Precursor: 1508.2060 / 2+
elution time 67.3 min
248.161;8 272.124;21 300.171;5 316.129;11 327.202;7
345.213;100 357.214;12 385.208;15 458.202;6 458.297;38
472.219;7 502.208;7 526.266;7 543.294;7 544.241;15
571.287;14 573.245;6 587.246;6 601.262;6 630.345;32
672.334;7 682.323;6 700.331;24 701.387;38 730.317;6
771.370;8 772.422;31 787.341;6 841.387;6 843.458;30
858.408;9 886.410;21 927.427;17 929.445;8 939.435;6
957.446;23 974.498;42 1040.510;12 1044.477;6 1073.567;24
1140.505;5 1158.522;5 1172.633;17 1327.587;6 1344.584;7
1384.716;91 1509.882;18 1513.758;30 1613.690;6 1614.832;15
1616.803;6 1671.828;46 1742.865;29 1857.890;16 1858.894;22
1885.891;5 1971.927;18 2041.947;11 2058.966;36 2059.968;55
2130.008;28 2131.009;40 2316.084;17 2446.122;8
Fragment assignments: y2 = 248.161, y3 = 345.213, y4 = 458.297, y6 = 630.345, y7 = 701.387, y8 = 772.422, y9 = 843.458, y10 = 974.498, y11 = 1073.567, y12 = 1172.633, y14 = 1384.716, y15 = 1513.758, y17 = 1671.828, y18 = 1742.865, y19 = 1857.890, y19++ = 929.445, y20 = 1971.927, y21 = 2058.966, y22 = 2130.008, y23 = 2316.084, b3 = 272.124, b4 = 385.208, b5 = 571.287, b6 = 700.331, b7 = 886.410, b8 = 957.446, b9 = 1044.477, b10 = 1158.522, b12 = 1344.584, y3-H2O = 327.202, b6-H2O = 682.323, b8-H2O = 939.435, b10-H2O = 1140.505, b15-H2O = 1613.690, a4 = 357.214, a5 = 543.294, a6 = 672.334, int IW = 300.171, int WE = 316.129, int WEW = 502.208, int DIWE = 544.241, int WEWA = 573.245, y19 iso1 = 1858.894, y21 iso1 = 2059.968, y22 iso1 = 2131.009
Best hit: GVDIWEWASNDAGTEPDVVMAAAGDIPTK
Certainty: confident
Mods: none
Calculated monoisotopic mass: 3014.3968 Da
Precursor error: +0.2 ppm
Explained intensity: 86%
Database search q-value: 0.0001
Species: Synechocystis sp.
Precursor neutral mass: 3014.397 Da
Order not fixed by the main ion series: G1-D3, G13-T14, P16-D17, G24-D25, T28-K29

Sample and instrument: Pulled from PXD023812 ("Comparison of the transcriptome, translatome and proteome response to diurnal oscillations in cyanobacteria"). The sample was obtained from Synechocystis sp. PCC 6803 substr. GT-I. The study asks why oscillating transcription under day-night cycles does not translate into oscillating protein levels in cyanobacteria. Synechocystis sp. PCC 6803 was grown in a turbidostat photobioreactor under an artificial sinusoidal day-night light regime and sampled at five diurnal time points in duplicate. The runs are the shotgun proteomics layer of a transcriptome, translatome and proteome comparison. Experimental condition: strain: PCC 6803 substrain GT-I; material: cells; medium: BG-11; setting: turbidostat photobioreactor, artificial day-night light regime, 7% CO2. Digestion: trypsin. Fragmentation by HCD; spectra measured on Q Exactive HF.